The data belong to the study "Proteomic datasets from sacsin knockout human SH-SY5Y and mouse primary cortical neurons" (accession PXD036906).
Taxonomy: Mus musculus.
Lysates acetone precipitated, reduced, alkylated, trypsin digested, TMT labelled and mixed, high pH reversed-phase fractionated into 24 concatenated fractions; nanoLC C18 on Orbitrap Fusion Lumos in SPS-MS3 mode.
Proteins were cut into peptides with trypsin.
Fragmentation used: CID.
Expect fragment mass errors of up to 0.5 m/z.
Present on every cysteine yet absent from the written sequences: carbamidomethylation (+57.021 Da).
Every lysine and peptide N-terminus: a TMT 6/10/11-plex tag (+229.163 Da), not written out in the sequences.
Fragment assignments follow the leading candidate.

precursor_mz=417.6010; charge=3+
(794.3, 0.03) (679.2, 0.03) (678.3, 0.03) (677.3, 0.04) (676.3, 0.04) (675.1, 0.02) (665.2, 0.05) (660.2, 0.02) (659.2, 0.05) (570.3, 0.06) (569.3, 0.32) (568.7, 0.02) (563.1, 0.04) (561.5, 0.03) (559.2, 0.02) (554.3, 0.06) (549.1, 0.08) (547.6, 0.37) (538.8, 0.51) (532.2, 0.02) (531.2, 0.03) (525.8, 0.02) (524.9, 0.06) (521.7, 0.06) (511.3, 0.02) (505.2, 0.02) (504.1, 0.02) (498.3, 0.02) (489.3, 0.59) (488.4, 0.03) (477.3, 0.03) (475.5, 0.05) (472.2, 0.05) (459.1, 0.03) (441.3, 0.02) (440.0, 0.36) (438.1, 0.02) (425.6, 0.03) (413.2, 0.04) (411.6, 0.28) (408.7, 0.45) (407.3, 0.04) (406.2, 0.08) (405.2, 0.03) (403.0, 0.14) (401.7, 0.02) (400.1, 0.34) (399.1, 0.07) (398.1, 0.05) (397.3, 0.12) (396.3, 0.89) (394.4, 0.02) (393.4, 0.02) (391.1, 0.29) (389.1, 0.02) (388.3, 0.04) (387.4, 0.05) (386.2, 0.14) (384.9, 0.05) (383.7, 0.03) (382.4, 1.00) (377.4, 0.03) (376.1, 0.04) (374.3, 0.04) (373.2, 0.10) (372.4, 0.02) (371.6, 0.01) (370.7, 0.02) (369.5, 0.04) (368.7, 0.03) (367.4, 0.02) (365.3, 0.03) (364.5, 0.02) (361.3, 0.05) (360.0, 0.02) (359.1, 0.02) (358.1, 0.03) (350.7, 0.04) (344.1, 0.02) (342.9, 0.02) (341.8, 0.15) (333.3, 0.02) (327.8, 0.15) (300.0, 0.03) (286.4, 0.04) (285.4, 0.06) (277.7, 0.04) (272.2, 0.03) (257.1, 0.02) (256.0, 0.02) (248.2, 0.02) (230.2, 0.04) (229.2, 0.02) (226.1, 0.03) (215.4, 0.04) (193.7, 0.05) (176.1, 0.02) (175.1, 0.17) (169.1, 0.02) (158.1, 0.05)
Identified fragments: y1+ +R (175.1); y3+ +VV (373.2); y4+ +V (472.2); y5+ +P (569.3); b1+ +R (386.2); b3+ +AP (554.3); b4++ +Q (341.8); b6++ +PV (440.0); b7++ +V (489.3); b8++ +V (538.8); precursor-H2O+++ (411.6); y3+ isotope (374.3); y5+ isotope (570.3)
Candidate peptides:
- RAPQPVVVR: very high, 99%
Mods: only the fixed ones | Chemical formula: C53[13C]4H100N17[15N]O13 | Calculated monoisotopic mass: 1249.7822 Da | Backbone bonds with an ion: 7 of 8 | From protein: Rho-related GTP-binding protein Rho6 (Rnd1, Q8BLR7) | Measured neutral mass: 1249.781 Da